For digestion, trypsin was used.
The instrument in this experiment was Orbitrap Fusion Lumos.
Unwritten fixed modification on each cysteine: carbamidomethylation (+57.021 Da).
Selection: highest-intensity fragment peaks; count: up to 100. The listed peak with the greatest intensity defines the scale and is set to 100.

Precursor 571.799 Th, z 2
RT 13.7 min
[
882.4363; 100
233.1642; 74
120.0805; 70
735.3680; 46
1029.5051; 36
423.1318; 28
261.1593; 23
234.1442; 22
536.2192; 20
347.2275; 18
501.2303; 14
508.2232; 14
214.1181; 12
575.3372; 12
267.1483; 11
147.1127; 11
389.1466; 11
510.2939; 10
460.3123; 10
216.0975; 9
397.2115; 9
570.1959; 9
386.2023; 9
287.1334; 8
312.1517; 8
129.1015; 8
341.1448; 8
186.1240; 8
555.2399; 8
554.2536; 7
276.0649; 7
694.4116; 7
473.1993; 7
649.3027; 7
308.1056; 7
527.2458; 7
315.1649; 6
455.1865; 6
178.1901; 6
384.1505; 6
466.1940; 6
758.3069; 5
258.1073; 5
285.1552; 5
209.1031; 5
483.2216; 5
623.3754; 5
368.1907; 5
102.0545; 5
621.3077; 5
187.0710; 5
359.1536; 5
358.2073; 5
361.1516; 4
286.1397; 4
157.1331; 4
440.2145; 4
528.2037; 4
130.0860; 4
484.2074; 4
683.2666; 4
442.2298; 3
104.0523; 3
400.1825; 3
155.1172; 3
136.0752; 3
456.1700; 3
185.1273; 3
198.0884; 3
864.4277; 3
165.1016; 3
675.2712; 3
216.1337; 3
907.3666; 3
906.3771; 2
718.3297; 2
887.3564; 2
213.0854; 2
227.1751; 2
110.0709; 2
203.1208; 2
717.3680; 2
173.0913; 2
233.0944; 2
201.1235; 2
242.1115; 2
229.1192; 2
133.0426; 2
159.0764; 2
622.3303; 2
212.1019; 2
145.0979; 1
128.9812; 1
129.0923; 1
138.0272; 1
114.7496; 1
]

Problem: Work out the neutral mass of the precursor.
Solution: 1141.583 Da, from (m/z − 1.00728) × 2.

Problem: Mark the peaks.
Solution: {"147.1127": "y1", "234.1442": "y2", "347.2275": "y3", "460.3123": "y4", "575.3372": "y5", "735.3680": "y6", "368.1907": "y6++", "882.4363": "y7", "1029.5051": "y8", "261.1593": "b2", "129.1015": "y1-H2O", "130.0860": "y1-NH3", "216.1337": "y2-H2O", "864.4277": "y7-H2O", "233.1642": "a2", "201.1235": "int(LS)", "227.1751": "int(IL)", "229.1192": "int(DI)", "276.0649": "int(CD)", "308.1056": "int(FC)", "389.1466": "int(CDI)", "423.1318": "int(FCD)", "536.2192": "int(FCDI)", "570.1959": "int(FFCD)", "120.0805": "imm. F", "133.0426": "imm. C(cam)"}

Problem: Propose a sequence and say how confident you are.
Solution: IFFCDILSK (confidence 99%)

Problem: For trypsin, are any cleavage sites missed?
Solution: Zero.